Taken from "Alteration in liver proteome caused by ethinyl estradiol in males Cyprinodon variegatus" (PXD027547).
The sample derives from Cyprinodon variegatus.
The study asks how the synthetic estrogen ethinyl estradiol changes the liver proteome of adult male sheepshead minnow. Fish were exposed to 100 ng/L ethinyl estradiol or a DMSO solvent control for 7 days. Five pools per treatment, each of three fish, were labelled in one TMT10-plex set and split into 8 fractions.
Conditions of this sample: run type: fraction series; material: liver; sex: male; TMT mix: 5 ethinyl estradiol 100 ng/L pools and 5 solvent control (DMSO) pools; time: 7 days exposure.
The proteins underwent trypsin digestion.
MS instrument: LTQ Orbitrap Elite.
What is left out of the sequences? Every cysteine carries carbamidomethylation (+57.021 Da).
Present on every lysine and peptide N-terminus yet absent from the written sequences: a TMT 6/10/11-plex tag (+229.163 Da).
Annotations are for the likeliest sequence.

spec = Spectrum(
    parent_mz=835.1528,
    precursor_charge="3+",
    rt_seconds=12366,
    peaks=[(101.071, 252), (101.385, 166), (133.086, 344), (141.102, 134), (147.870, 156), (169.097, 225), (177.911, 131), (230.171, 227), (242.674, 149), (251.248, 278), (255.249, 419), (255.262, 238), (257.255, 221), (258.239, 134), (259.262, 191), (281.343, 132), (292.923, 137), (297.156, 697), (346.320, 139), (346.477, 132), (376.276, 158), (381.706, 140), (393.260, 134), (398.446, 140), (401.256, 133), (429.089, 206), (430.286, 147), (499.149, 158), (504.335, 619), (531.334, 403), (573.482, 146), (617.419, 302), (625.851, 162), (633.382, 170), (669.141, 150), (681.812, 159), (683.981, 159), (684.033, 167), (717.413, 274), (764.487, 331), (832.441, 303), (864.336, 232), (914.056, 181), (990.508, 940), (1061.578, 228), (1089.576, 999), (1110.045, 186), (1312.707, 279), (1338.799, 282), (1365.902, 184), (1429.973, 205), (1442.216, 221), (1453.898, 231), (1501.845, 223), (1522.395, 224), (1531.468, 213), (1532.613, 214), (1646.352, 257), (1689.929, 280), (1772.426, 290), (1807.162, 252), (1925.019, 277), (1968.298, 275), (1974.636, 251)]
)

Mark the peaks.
{"376.276": "y1", "504.335": "y3", "617.419": "y4", "764.487": "y5", "430.286": "b2", "531.334": "b3", "717.413": "b4", "832.441": "b5", "990.508": "b7", "1089.576": "b8", "1061.578": "a8", "297.156": "int(PAQ)", "101.071": "Q immonium", "230.171": "tag ion"}

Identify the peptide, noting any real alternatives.
VTTWDTGVPAQLLQFIGAK
Est. probability: 99%
Alternatives: none close